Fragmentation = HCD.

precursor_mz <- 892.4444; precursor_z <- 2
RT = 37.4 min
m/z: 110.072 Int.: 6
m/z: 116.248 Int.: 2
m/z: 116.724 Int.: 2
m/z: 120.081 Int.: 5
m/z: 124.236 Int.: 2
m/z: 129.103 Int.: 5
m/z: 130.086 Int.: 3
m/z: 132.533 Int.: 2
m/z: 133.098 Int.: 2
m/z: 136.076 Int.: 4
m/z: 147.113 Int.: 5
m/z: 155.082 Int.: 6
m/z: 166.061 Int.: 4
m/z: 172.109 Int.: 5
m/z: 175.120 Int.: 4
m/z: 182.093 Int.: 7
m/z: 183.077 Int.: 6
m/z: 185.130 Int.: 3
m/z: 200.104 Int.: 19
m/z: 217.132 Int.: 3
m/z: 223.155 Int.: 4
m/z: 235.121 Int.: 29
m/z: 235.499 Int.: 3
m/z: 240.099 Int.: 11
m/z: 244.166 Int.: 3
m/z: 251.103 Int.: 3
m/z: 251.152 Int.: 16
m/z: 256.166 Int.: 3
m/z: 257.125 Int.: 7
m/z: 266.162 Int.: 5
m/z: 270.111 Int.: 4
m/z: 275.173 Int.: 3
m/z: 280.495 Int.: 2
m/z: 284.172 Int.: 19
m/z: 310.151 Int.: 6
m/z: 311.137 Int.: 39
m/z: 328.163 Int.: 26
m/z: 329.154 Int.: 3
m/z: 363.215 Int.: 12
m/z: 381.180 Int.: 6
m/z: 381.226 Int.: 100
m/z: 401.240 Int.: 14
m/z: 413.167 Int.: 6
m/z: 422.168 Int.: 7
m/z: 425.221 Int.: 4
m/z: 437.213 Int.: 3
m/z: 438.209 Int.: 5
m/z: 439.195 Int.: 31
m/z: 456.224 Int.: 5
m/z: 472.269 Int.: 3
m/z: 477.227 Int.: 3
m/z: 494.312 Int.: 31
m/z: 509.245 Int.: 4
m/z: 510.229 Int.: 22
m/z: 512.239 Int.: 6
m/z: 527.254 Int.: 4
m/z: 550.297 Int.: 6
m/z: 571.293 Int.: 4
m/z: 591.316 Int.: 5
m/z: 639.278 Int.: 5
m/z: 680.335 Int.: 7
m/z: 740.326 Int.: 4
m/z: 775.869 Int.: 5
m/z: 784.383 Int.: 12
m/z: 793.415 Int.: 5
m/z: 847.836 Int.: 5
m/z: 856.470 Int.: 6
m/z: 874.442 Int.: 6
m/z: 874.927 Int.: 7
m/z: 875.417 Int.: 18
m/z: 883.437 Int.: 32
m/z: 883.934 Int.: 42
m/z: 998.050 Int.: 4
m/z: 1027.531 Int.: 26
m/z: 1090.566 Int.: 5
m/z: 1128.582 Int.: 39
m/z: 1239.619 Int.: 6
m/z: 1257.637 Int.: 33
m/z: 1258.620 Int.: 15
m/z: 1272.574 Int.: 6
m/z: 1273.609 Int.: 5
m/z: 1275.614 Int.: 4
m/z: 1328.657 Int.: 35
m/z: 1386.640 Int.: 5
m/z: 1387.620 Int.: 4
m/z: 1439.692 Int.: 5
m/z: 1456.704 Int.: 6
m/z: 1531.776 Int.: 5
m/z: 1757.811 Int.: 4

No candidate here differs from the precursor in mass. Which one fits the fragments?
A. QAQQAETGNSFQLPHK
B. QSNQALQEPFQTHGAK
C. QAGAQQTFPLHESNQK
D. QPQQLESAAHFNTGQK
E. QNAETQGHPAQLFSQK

Answer: A

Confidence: confident
Annotated peaks: 110.072: immonium H, 120.081: immonium F, 129.103: y1-18, 130.086: y1-17, 147.113: y1, 172.109: a2, 182.093: b2-18, 183.077: b2-17, 200.104: b2, 235.121: internal PH, 257.125: internal QQ, 266.162: y2-18, 284.172: y2, 310.151: b3-18, 311.137: b3-17, 328.163: b3, 363.215: y3-18, 381.226: y3, 438.209: b4-18, 439.195: b4-17, 456.224: b4, 494.312: y4, 509.245: b5-18, 510.229: b5-17, 527.254: b5, 639.278: b6-17, 740.326: b7-17, 784.383: y14-17(2+), 856.470: y7, 883.437: precursor-18(2+), 883.934: precursor-17(2+), 1027.531: y9, 1128.582: y10, 1239.619: y11-18, 1257.637: y11, 1272.574: b12-18, 1328.657: y12, 1386.640: b13-17, 1439.692: y13-17, 1456.704: y13